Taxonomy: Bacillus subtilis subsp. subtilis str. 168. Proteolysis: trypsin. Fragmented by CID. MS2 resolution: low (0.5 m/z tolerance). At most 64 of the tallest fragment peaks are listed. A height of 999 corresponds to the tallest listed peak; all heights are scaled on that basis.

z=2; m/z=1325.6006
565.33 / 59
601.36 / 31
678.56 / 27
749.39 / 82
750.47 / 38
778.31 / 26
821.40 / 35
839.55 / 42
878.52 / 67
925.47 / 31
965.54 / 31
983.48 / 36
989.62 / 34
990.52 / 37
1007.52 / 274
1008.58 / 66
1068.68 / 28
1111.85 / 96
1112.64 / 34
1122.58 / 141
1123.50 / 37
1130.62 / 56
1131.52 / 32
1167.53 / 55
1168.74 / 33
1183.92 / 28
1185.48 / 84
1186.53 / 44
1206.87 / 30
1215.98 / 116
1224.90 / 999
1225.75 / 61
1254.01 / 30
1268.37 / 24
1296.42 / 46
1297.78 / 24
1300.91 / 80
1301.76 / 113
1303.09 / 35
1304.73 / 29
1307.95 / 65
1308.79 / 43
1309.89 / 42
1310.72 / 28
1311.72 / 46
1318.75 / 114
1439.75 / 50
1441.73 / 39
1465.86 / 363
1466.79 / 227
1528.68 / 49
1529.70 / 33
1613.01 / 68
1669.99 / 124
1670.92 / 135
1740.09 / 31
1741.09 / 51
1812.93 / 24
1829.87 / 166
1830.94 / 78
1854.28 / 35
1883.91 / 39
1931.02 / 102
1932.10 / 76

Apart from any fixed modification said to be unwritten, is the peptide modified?
Yes. What should be reported: carbamidomethylation on C9.

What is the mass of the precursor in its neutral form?
2649.187 Da, which is the difference m/z − 1.00728 multiplied by 2.

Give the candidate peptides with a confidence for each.
MAPEYGATC(+57.02)GFFPVDEEALNYLR 99%

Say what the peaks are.
y4 565.33, y5 678.56, y6 749.39, y6 isotope 750.47, b8 821.40, y7 878.52, y8-H2O 989.62, y8-NH3 990.52, y8 1007.52, y8 isotope 1008.58, y19 2+ 1111.85, y9 1122.58, y9 isotope 1123.50, b11-H2O 1167.53, b11 1185.48, b11 isotope 1186.53, y21 2+ 1224.90, y11-NH3 1301.76, y11 1318.75, y12 1465.86, y12 isotope 1466.79, b14 1528.68, b14 isotope 1529.70, y14 1669.99, y14 isotope 1670.92, y15-NH3 1812.93, y15 1829.87, y15 isotope 1830.94, b17-H2O 1883.91, y16 1931.02, y16 isotope 1932.10

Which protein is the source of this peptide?
Aconitate hydratase A (citB, P09339), residues 313 to 335.

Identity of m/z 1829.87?
At m/z 1829.87: y15, corresponding to the last 15 residues (CGFFPVDEEALNYLR), charge 1+.

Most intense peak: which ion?
The peak at m/z 1224.90 comes from y21 2+, that is, the last 21 residues (PEYGATCGFFPVDEEALNYLR), charge 2+.

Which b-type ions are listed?
b8, b11 and b14.